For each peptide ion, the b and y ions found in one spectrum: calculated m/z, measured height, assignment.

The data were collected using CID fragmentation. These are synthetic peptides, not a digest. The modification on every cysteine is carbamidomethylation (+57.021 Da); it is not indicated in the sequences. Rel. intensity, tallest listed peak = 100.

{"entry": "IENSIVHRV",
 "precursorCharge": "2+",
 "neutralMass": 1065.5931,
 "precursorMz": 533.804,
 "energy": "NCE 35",
 "peak_list": [[243.134, 19, "b2"], [255.661, 1, "y4++"], [274.187, 21, "y2"], [312.203, 4, "y5++"], [355.719, 3, "y6++"], [357.177, 6, "b3"], [397.214, 1, "b7++"], [411.246, 53, "y3"], [412.741, 63, "y7++"], [444.209, 10, "b4"], [475.264, 54, "b8++"], [477.262, 25, "y8++"], [510.315, 100, "y4"], [557.293, 7, "b5"], [623.399, 27, "y5"], [656.361, 3, "b6"], [710.431, 22, "y6"], [793.420, 13, "b7"], [824.474, 43, "y7"], [949.521, 1, "b8"], [953.516, 4, "y8"]]}

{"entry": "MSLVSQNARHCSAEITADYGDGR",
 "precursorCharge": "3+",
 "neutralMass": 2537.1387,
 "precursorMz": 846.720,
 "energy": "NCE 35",
 "peak_list": [[284.130, 1, "y5++"], [332.164, 7, "b3"], [341.643, 2, "y6++"], [347.167, 3, "y3"], [377.162, 3, "y7++"], [404.189, 5, "y4"], [427.686, 2, "y8++"], [431.232, 5, "b4"], [484.228, 6, "y9++"], [494.256, 3, "b9++"], [562.785, 5, "b10++"], [567.252, 53, "y5"], [584.267, 7, "y11++"], [627.784, 5, "y12++"], [642.800, 17, "b11++"], [646.323, 4, "b6"], [682.279, 30, "y6"], [686.316, 21, "b12++"], [707.799, 16, "y13++"], [721.835, 21, "b13++"], [753.316, 36, "y7"], [760.366, 15, "b7"], [776.328, 21, "y14++"], [786.356, 100, "b14++"], [831.403, 29, "b8"], [854.364, 26, "y8"], [854.379, 26, "y15++"], [889.897, 8, "y16++"], [893.422, 22, "b16++"], [928.941, 9, "b17++"], [946.919, 25, "y17++"], [967.448, 24, "y9"], [986.454, 73, "b18++"], [987.504, 33, "b9"], [1010.948, 13, "y18++"], [1054.464, 84, "y19++"], [1067.986, 9, "b19++"], [1096.491, 23, "y10"], [1096.497, 23, "b20++"], [1103.998, 52, "y20++"], [1124.563, 13, "b10"], [1154.010, 65, "b21++"], [1160.540, 13, "y21++"], [1167.528, 11, "y11"], [1182.521, 1, "b22++"], [1254.560, 14, "y12"], [1284.594, 3, "b11"], [1414.590, 2, "y13"], [1442.663, 2, "b13"], [1551.649, 1, "y14"]]}

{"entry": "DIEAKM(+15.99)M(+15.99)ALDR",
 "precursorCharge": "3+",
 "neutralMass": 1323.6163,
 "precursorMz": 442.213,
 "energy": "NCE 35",
 "peak_list": [[175.119, 1, "y1"], [202.119, 2, "y3++"], [229.118, 18, "b2"], [279.150, 1, "b5++"], [290.146, 1, "y2"], [311.155, 2, "y5++"], [352.668, 1, "b6++"], [358.161, 5, "b3"], [384.673, 2, "y6++"], [403.230, 3, "y3"], [426.186, 3, "b7++"], [429.198, 3, "b4"], [448.720, 4, "y7++"], [461.704, 3, "b8++"], [474.267, 1, "y4"], [484.239, 31, "y8++"], [518.246, 1, "b9++"], [548.760, 100, "y9++"], [557.293, 1, "b5"], [575.760, 1, "b10++"], [605.302, 1, "y10++"], [621.302, 1, "y5"], [704.328, 1, "b6"], [768.338, 1, "y6"], [851.364, 1, "b7"], [922.401, 1, "b8"]]}

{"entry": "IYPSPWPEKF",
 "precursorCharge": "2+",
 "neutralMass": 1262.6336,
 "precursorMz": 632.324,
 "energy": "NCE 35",
 "peak_list": [[277.155, 9, "b2"], [294.181, 1, "y2"], [374.207, 1, "b3"], [402.208, 2, "y6++"], [423.224, 1, "y3"], [445.724, 1, "y7++"], [461.239, 1, "b4"], [494.250, 100, "y8++"], [520.277, 6, "y4"], [549.785, 2, "b9++"], [558.292, 1, "b5"], [575.782, 4, "y9++"], [706.356, 1, "y5"], [744.372, 5, "b6"], [803.409, 5, "y6"], [841.424, 1, "b7"], [890.441, 1, "y7"], [970.467, 2, "b8"], [987.493, 39, "y8"], [1098.562, 1, "b9"], [1150.557, 1, "y9"]]}

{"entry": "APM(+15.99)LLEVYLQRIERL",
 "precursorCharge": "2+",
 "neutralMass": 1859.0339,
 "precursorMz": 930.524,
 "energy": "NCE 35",
 "peak_list": [[288.203, 44, "y2"], [316.133, 3, "b3"], [417.246, 20, "y3"], [429.217, 15, "b4"], [464.290, 3, "y7++"], [530.330, 28, "y4"], [542.301, 24, "b5"], [595.356, 84, "y9++"], [659.878, 10, "y10++"], [671.343, 37, "b6"], [686.431, 77, "y5"], [770.412, 23, "b7"], [772.962, 73, "y12++"], [786.926, 32, "b13++"], [814.489, 100, "y6"], [846.479, 78, "y13++"], [895.006, 33, "y14++"], [933.475, 7, "b8"], [1046.559, 9, "b9"], [1090.637, 11, "y8"], [1174.618, 23, "b10"], [1189.705, 85, "y9"], [1318.748, 10, "y10"], [1330.719, 11, "b11"], [1431.832, 4, "y11"], [1443.803, 9, "b12"], [1544.916, 2, "y12"], [1572.845, 33, "b13"]]}

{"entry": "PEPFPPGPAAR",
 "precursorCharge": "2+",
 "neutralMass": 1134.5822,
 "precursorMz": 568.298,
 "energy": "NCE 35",
 "peak_list": [[175.119, 1, "y1"], [227.103, 18, "b2"], [236.137, 1, "y5++"], [246.156, 1, "y2"], [284.664, 1, "y6++"], [317.193, 1, "y3"], [324.155, 2, "b3"], [333.190, 76, "y7++"], [406.724, 1, "y8++"], [414.246, 1, "y4"], [455.251, 100, "y9++"], [471.224, 18, "b4"], [471.267, 18, "y5"], [519.772, 3, "y10++"], [665.329, 50, "b6"], [665.373, 50, "y7"], [722.351, 1, "b7"], [812.441, 3, "y8"], [819.404, 1, "b8"], [890.441, 1, "b9"], [909.494, 60, "y9"], [961.478, 1, "b10"], [1038.537, 1, "y10"]]}

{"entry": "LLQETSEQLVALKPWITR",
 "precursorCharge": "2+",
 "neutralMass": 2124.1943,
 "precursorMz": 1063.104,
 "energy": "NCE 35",
 "peak_list": [[355.234, 1, "b3"], [389.251, 1, "y3"], [484.277, 1, "b4"], [542.337, 1, "y9++"], [575.330, 3, "y4"], [585.324, 2, "b5"], [662.909, 1, "y11++"], [672.356, 100, "b6"], [672.383, 100, "y5"], [727.417, 1, "b13++"], [727.430, 1, "y12++"], [770.946, 3, "y13++"], [775.943, 1, "b14++"], [800.478, 57, "y6"], [801.399, 22, "b7"], [821.470, 8, "y14++"], [868.983, 1, "b15++"], [885.991, 4, "y15++"], [913.562, 29, "y7"], [925.525, 1, "b16++"], [929.457, 7, "b8"], [950.020, 8, "y16++"], [976.049, 1, "b17++"], [984.599, 61, "y8"], [1006.562, 4, "y17++"], [1042.542, 12, "b9"], [1083.667, 30, "y9"], [1141.610, 12, "b10"], [1196.751, 19, "y10"], [1212.647, 17, "b11"], [1324.810, 16, "y11"], [1325.731, 23, "b12"], [1453.826, 8, "b13"], [1453.853, 8, "y12"], [1540.885, 10, "y13"], [1550.879, 1, "b14"], [1641.932, 6, "y14"], [1736.958, 1, "b15"], [1770.975, 3, "y15"], [1850.042, 1, "b16"], [1899.033, 1, "y16"], [1951.090, 1, "b17"]]}

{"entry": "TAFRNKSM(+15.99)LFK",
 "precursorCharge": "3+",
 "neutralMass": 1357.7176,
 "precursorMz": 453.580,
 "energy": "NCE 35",
 "peak_list": [[147.113, 4, "y1"], [173.092, 11, "b2"], [204.136, 1, "y3++"], [238.634, 1, "b4++"], [294.181, 3, "y2"], [320.160, 1, "b3"], [321.170, 3, "y5++"], [359.703, 4, "b6++"], [385.217, 6, "y6++"], [403.219, 7, "b7++"], [407.265, 5, "y3"], [442.239, 9, "y7++"], [476.262, 3, "b4"], [476.737, 3, "b8++"], [520.289, 9, "y8++"], [533.279, 4, "b9++"], [554.301, 6, "y4"], [590.305, 4, "b5"], [593.824, 100, "y9++"], [606.813, 23, "b10++"], [629.342, 16, "y10++"], [641.333, 12, "y5"], [718.399, 7, "b6"], [769.428, 1, "y6"], [805.432, 1, "b7"], [883.471, 1, "y7"], [952.467, 1, "b8"], [1039.572, 1, "y8"], [1065.551, 1, "b9"]]}

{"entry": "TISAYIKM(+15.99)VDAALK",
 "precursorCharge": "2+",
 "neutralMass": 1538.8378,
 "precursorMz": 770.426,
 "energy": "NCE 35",
 "peak_list": [[260.197, 9, "y2"], [302.171, 6, "b3"], [331.234, 8, "y3"], [373.208, 5, "b4"], [382.205, 1, "y7++"], [389.229, 2, "b7++"], [402.271, 53, "y4"], [446.252, 2, "y8++"], [512.281, 14, "b9++"], [517.298, 12, "y5"], [536.271, 13, "b5"], [569.794, 9, "b10++"], [584.326, 20, "y10++"], [605.313, 30, "b11++"], [616.366, 11, "y6"], [619.844, 9, "y11++"], [640.831, 9, "b12++"], [649.356, 15, "b6"], [663.360, 100, "y12++"], [697.373, 6, "b13++"], [719.902, 7, "y13++"], [763.402, 22, "y7"], [777.451, 2, "b7"], [891.497, 46, "y8"], [924.486, 12, "b8"], [1004.581, 33, "y9"], [1023.554, 7, "b9"], [1138.581, 72, "b10"], [1167.644, 21, "y10"], [1209.618, 12, "b11"], [1238.681, 6, "y11"], [1280.656, 17, "b12"], [1325.713, 19, "y12"], [1393.740, 14, "b13"]]}

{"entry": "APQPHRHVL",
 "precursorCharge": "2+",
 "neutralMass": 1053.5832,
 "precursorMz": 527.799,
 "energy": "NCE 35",
 "peak_list": [[231.170, 2, "y2"], [266.137, 1, "b5++"], [297.156, 4, "b3"], [331.198, 3, "y5++"], [368.229, 3, "y3"], [379.725, 4, "y6++"], [394.208, 2, "b4"], [412.717, 17, "b7++"], [443.754, 5, "y7++"], [462.252, 100, "b8++"], [492.280, 19, "y8++"], [524.330, 1, "y4"], [661.389, 3, "y5"], [687.369, 7, "b6"], [758.442, 61, "y6"], [824.427, 5, "b7"], [886.501, 6, "y7"], [983.553, 1, "y8"]]}

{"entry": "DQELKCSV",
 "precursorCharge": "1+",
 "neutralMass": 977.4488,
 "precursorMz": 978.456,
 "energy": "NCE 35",
 "peak_list": [[365.149, 6, "y3"], [373.135, 36, "b3"], [486.219, 44, "b4"], [493.244, 31, "y4"], [606.328, 29, "y5"], [614.314, 7, "b5"], [735.371, 14, "y6"], [774.345, 100, "b6"], [861.377, 39, "b7"], [863.429, 32, "y7"]]}